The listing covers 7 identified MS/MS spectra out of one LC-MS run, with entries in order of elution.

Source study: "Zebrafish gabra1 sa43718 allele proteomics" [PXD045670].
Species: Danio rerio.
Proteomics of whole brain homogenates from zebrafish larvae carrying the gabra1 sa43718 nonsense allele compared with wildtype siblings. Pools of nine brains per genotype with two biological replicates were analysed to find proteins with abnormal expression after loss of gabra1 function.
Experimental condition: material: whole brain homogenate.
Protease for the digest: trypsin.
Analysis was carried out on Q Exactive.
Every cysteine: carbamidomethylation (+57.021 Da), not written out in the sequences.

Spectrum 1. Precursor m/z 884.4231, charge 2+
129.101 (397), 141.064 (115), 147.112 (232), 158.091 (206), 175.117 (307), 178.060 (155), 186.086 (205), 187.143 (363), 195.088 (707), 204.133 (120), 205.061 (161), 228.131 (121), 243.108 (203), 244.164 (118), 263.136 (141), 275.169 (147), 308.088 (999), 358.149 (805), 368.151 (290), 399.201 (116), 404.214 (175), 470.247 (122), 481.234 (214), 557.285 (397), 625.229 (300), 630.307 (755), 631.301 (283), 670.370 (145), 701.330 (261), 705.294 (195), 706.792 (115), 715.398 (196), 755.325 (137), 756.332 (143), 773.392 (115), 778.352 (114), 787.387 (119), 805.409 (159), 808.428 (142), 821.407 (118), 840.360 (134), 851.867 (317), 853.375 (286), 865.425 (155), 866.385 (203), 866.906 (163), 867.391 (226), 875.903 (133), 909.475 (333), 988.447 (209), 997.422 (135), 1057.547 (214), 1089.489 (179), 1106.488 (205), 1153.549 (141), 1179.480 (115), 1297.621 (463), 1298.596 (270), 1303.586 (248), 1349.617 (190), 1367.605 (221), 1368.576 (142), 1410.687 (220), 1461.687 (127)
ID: GHYIGSEDTPQLAHSR
Est. probability: 99%
Could also be: none
Peak labels:
129.101 397 ?
141.064 115 ?
147.112 232 ?
158.091 206 y1-NH3
175.117 307 y1
178.060 155 ?
186.086 205 ?
187.143 363 ?
195.088 707 b2
204.133 120 ?
205.061 161 ?
228.131 121 ?
243.108 203 ?
244.164 118 ?
263.136 141 ?
275.169 147 ?
308.088 999 ?
358.149 805 b3
368.151 290 ?
399.201 116 ?
404.214 175 ?
470.247 122 y4
481.234 214 ?
557.285 397 ?
625.229 300 ?
630.307 755 ?
631.301 283 ?
670.370 145 ?
701.330 261 ?
705.294 195 ?
706.792 115 ?
715.398 196 ?
755.325 137 ?
756.332 143 ?
773.392 115 ?
778.352 114 ?
787.387 119 y14^2+
805.409 159 ?
808.428 142 y7
821.407 118 ?
840.360 134 ?
851.867 317 ?
853.375 286 ?
865.425 155 ?
866.385 203 ?
866.906 163 ?
867.391 226 ?
875.903 133 prec-NH3^2+
909.475 333 y8
988.447 209 ?
997.422 135 ?
1057.547 214 ?
1089.489 179 ?
1106.488 205 ?
1153.549 141 y10
1179.480 115 ?
1297.621 463 y12
1298.596 270 b12
1303.586 248 ?
1349.617 190 ?
1367.605 221 ?
1368.576 142 ?
1410.687 220 y13
1461.687 127 ?

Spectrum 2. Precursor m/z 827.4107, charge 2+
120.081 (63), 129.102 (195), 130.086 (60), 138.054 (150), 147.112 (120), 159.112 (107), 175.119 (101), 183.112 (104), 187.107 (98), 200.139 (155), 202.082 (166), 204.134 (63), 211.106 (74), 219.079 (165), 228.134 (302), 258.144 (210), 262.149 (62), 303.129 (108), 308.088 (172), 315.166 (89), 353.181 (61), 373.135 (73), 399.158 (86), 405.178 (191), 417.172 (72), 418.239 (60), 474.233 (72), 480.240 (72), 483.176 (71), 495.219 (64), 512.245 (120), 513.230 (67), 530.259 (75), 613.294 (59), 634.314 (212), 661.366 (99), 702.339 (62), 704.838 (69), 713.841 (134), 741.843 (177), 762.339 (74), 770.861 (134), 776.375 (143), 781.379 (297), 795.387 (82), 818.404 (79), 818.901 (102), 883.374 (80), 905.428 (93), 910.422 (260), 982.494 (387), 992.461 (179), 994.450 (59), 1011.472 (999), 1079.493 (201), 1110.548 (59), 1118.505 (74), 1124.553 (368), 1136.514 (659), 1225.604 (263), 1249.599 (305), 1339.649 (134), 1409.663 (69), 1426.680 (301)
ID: INSNTITEFSERDK
Est. probability: 99%
Could also be: none
Peak labels:
120.081 63 imm F
129.102 195 y1-H2O
130.086 60 y1-NH3
138.054 150 ?
147.112 120 y1
159.112 107 ?
175.119 101 ?
183.112 104 ?
187.107 98 ?
200.139 155 a2
202.082 166 int. NS
204.134 63 ?
211.106 74 b2-NH3
219.079 165 ?
228.134 302 b2
258.144 210 ?
262.149 62 ?
303.129 108 int. SNT
308.088 172 ?
315.166 89 b3
353.181 61 ?
373.135 73 ?
399.158 86 ?
405.178 191 ?
417.172 72 int. NSNT
418.239 60 y3
474.233 72 ?
480.240 72 ?
483.176 71 ?
495.219 64 ?
512.245 120 b5-H2O
513.230 67 b5-NH3
530.259 75 b5
613.294 59 ?
634.314 212 y5
661.366 99 ?
702.339 62 ?
704.838 69 y12-H2O^2+
713.841 134 y12^2+
741.843 177 ?
762.339 74 ?
770.861 134 y13^2+
776.375 143 ?
781.379 297 y6
795.387 82 ?
818.404 79 prec-H2O^2+
818.901 102 prec-NH3^2+
883.374 80 ?
905.428 93 ?
910.422 260 y7
982.494 387 ?
992.461 179 ?
994.450 59 y8-NH3
1011.472 999 y8
1079.493 201 ?
1110.548 59 ?
1118.505 74 ?
1124.553 368 y9
1136.514 659 ?
1225.604 263 y10
1249.599 305 ?
1339.649 134 y11
1409.663 69 y12-NH3
1426.680 301 y12
Probable co-eluting peptide: SVAM[+15.9949]LGSSEDNTALSR [z=2] - y1 at 175.119, b2 at 187.107, b3 at 258.144, y2 at 262.149, b4 at 405.178, y8 at 905.428, y9 at 992.461, y10 at 1079.493, y11 at 1136.514, y12 at 1249.599

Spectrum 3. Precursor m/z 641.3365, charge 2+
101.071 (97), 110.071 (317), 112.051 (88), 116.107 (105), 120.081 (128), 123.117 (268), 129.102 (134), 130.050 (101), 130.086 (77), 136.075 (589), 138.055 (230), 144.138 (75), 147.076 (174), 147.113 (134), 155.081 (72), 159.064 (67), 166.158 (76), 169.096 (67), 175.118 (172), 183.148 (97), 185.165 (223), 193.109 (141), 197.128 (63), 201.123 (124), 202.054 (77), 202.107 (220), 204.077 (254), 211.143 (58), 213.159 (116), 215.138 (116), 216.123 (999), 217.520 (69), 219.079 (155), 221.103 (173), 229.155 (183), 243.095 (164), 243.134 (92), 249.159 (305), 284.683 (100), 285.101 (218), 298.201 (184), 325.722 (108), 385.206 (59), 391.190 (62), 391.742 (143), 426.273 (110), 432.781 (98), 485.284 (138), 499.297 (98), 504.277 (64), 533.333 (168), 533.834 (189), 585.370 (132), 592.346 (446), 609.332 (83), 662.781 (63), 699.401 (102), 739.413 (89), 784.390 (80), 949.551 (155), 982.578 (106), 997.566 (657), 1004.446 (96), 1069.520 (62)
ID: AM[+15.9949]NPLFPPGPPK
Est. probability: 90%
Could also be: none
Peak labels:
101.071 97 ?
110.071 317 ?
112.051 88 ?
116.107 105 ?
120.081 128 imm F
123.117 268 ?
129.102 134 y1-H2O
130.050 101 ?
130.086 77 y1-NH3
136.075 589 ?
138.055 230 ?
144.138 75 ?
147.076 174 ?
147.113 134 y1
155.081 72 b2-CH4SO
159.064 67 ?
166.158 76 ?
169.096 67 ?
175.118 172 ?
183.148 97 ?
185.165 223 ?
193.109 141 ?
197.128 63 ?
201.123 124 ?
202.054 77 ?
202.107 220 ?
204.077 254 ?
211.143 58 ?
213.159 116 ?
215.138 116 ?
216.123 999 ?
217.520 69 ?
219.079 155 b2
221.103 173 ?
229.155 183 ?
243.095 164 ?
243.134 92 ?
249.159 305 ?
284.683 100 ?
285.101 218 ?
298.201 184 ?
325.722 108 ?
385.206 59 ?
391.190 62 ?
391.742 143 ?
426.273 110 ?
432.781 98 ?
485.284 138 ?
499.297 98 ?
504.277 64 ?
533.333 168 ?
533.834 189 ?
585.370 132 ?
592.346 446 y6
609.332 83 prec-CH4SO^2+
662.781 63 ?
699.401 102 ?
739.413 89 y7
784.390 80 ?
949.551 155 y9
982.578 106 ?
997.566 657 ?
1004.446 96 ?
1069.520 62 ?

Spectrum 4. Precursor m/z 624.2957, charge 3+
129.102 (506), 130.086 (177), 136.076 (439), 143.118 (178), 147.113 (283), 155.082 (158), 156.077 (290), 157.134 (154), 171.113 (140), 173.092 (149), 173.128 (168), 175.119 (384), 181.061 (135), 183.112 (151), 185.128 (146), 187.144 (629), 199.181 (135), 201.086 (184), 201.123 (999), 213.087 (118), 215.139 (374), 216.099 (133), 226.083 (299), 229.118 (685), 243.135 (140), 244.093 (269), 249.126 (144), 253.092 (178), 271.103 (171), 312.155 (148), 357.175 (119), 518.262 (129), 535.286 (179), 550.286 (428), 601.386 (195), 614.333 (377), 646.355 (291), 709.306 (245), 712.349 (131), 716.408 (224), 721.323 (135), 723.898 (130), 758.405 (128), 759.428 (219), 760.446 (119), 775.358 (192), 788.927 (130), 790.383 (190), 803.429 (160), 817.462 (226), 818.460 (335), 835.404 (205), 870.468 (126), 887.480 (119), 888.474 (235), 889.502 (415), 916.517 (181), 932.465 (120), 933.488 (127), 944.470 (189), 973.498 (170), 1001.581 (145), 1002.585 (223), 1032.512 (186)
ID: VEAFARPFPM[+15.9949]PGFHDH
Est. probability: 90%
Could also be: none
Peak labels:
129.102 506 ?
130.086 177 ?
136.076 439 ?
143.118 178 ?
147.113 283 ?
155.082 158 ?
156.077 290 y1
157.134 154 ?
171.113 140 ?
173.092 149 ?
173.128 168 ?
175.119 384 ?
181.061 135 ?
183.112 151 ?
185.128 146 ?
187.144 629 ?
199.181 135 ?
201.086 184 ?
201.123 999 a2
213.087 118 ?
215.139 374 ?
216.099 133 ?
226.083 299 ?
229.118 685 b2
243.135 140 ?
244.093 269 ?
249.126 144 ?
253.092 178 y2-H2O
271.103 171 y2
312.155 148 ?
357.175 119 ?
518.262 129 b5
535.286 179 ?
550.286 428 ?
601.386 195 ?
614.333 377 ?
646.355 291 ?
709.306 245 y6
712.349 131 ?
716.408 224 ?
721.323 135 ?
723.898 130 ?
758.405 128 ?
759.428 219 ?
760.446 119 ?
775.358 192 ?
788.927 130 ?
790.383 190 ?
803.429 160 ?
817.462 226 ?
818.460 335 ?
835.404 205 ?
870.468 126 ?
887.480 119 ?
888.474 235 ?
889.502 415 ?
916.517 181 ?
932.465 120 ?
933.488 127 ?
944.470 189 ?
973.498 170 ?
1001.581 145 ?
1002.585 223 ?
1032.512 186 ?

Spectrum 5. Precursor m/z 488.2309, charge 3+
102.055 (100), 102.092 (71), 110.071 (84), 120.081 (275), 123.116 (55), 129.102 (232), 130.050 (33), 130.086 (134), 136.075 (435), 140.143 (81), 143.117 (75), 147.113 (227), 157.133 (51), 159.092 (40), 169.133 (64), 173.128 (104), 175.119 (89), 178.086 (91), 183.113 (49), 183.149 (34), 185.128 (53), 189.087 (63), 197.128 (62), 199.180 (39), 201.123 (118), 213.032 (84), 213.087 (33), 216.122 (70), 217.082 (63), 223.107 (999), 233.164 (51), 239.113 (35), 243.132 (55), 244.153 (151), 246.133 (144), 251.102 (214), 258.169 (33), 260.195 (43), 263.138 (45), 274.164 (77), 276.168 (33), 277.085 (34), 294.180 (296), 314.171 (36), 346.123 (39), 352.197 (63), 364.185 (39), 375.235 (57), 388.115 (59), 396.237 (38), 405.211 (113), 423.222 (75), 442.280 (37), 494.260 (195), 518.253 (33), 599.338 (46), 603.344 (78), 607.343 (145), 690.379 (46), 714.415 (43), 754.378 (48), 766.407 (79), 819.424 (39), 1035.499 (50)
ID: SYLSEEM[+15.9949]LAEFK
Est. probability: 99%
Could also be: none
Peak labels:
102.055 100 imm E
102.092 71 ?
110.071 84 ?
120.081 275 imm F
123.116 55 ?
129.102 232 y1-H2O
130.050 33 ?
130.086 134 y1-NH3
136.075 435 imm Y
140.143 81 ?
143.117 75 ?
147.113 227 y1
157.133 51 int. LA-CO
159.092 40 ?
169.133 64 ?
173.128 104 int. LS-CO
175.119 89 ?
178.086 91 ?
183.113 49 int. LS-H2O
183.149 34 ?
185.128 53 int. LA
189.087 63 int. SE-CO
197.128 62 ?
199.180 39 ?
201.123 118 int. LS
213.032 84 ?
213.087 33 ?
216.122 70 ?
217.082 63 int. SE
223.107 999 a2
233.164 51 ?
239.113 35 ?
243.132 55 ?
244.153 151 ?
246.133 144 ?
251.102 214 b2
258.169 33 ?
260.195 43 ?
263.138 45 ?
274.164 77 ?
276.168 33 y2-H2O
277.085 34 int. EM[+15.9949]
294.180 296 y2
314.171 36 int. LAE
346.123 39 int. SEE
352.197 63 ?
364.185 39 b3
375.235 57 ?
388.115 59 ?
396.237 38 ?
405.211 113 y3-H2O
423.222 75 y3
442.280 37 ?
494.260 195 y4
518.253 33 ?
599.338 46 ?
603.344 78 ?
607.343 145 y5
690.379 46 y6-CH4SO
714.415 43 ?
754.378 48 y6
766.407 79 ?
819.424 39 y7-CH4SO
1035.499 50 y9-CH4SO

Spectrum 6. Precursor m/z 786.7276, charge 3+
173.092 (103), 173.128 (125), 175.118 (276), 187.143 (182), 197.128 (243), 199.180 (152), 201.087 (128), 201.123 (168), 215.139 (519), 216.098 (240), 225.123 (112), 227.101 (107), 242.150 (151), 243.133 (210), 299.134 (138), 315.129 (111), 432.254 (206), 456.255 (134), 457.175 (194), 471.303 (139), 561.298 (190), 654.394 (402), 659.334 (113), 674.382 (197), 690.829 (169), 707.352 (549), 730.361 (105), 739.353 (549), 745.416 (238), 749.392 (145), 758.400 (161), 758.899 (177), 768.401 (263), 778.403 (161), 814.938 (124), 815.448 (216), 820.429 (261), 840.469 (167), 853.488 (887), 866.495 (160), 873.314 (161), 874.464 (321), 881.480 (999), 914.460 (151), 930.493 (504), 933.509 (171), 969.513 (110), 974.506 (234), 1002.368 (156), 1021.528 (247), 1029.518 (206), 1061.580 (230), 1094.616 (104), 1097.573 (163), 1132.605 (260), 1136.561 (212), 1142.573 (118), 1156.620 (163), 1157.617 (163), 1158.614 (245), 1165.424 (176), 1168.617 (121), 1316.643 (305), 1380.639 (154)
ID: IEGRPGASLPPM[+15.9949]DFEALESGLR
Est. probability: 99%
Could also be: none
Peak labels:
173.092 103 ?
173.128 125 ?
175.118 276 y1
187.143 182 ?
197.128 243 ?
199.180 152 ?
201.087 128 ?
201.123 168 ?
215.139 519 a2
216.098 240 int. GAS
225.123 112 b2-H2O
227.101 107 ?
242.150 151 ?
243.133 210 b2
299.134 138 ?
315.129 111 ?
432.254 206 y4
456.255 134 b4
457.175 194 int. PPM[+15.9949]D
471.303 139 ?
561.298 190 y5
654.394 402 ?
659.334 113 ?
674.382 197 y6
690.829 169 y12^2+
707.352 549 y13-CH4SO^2+
730.361 105 ?
739.353 549 y13^2+
745.416 238 y7
749.392 145 ?
758.400 161 ?
758.899 177 ?
768.401 263 b8
778.403 161 ?
814.938 124 ?
815.448 216 ?
820.429 261 ?
840.469 167 ?
853.488 887 a9
866.495 160 ?
873.314 161 ?
874.464 321 y8
881.480 999 b9
914.460 151 ?
930.493 504 ?
933.509 171 ?
969.513 110 ?
974.506 234 ?
1002.368 156 ?
1021.528 247 y9
1029.518 206 ?
1061.580 230 ?
1094.616 104 ?
1097.573 163 ?
1132.605 260 ?
1136.561 212 y10
1142.573 118 ?
1156.620 163 ?
1157.617 163 ?
1158.614 245 ?
1165.424 176 ?
1168.617 121 ?
1316.643 305 y12-CH4SO
1380.639 154 y12

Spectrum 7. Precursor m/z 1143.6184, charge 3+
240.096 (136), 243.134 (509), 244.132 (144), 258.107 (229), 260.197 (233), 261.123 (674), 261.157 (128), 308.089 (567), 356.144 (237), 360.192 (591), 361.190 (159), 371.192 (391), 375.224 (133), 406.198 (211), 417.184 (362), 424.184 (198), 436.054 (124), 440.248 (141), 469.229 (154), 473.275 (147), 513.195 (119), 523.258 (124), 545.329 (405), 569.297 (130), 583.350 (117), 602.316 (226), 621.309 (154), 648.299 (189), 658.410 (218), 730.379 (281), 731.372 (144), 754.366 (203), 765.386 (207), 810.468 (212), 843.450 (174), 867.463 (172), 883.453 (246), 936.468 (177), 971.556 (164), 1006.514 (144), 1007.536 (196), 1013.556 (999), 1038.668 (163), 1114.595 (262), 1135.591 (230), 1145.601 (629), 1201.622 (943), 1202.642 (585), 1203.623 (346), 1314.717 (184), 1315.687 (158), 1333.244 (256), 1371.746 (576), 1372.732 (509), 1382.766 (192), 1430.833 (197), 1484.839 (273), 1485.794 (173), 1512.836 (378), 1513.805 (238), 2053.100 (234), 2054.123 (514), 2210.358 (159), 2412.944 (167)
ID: EIYPYVIQELKPTLQELGISTPEELGIDKI
Est. probability: 99%
Could also be: none
Peak labels:
240.096 136 ?
243.134 509 b2
244.132 144 ?
258.107 229 ?
260.197 233 y2
261.123 674 ?
261.157 128 ?
308.089 567 ?
356.144 237 int. PEE
360.192 591 int. PYV
361.190 159 ?
371.192 391 int. IQE
375.224 133 y3
406.198 211 b3
417.184 362 ?
424.184 198 int. YPY
436.054 124 ?
440.248 141 int. PTLQ
469.229 154 int. PEEL
473.275 147 int. PYVI
513.195 119 ?
523.258 124 int. YPYV
545.329 405 y5
569.297 130 int. PTLQE
583.350 117 ?
602.316 226 ?
621.309 154 ?
648.299 189 b5-H2O
658.410 218 y6
730.379 281 int. PYVIQE
731.372 144 ?
754.366 203 ?
765.386 207 b6
810.468 212 ?
843.450 174 ?
867.463 172 ?
883.453 246 ?
936.468 177 ?
971.556 164 ?
1006.514 144 b8
1007.536 196 ?
1013.556 999 y9
1038.668 163 ?
1114.595 262 y10
1135.591 230 ?
1145.601 629 ?
1201.622 943 y11
1202.642 585 ?
1203.623 346 ?
1314.717 184 y12
1315.687 158 ?
1333.244 256 ?
1371.746 576 y13
1372.732 509 ?
1382.766 192 ?
1430.833 197 ?
1484.839 273 y14
1485.794 173 ?
1512.836 378 ?
1513.805 238 ?
2053.100 234 y19
2054.123 514 ?
2210.358 159 ?
2412.944 167 ?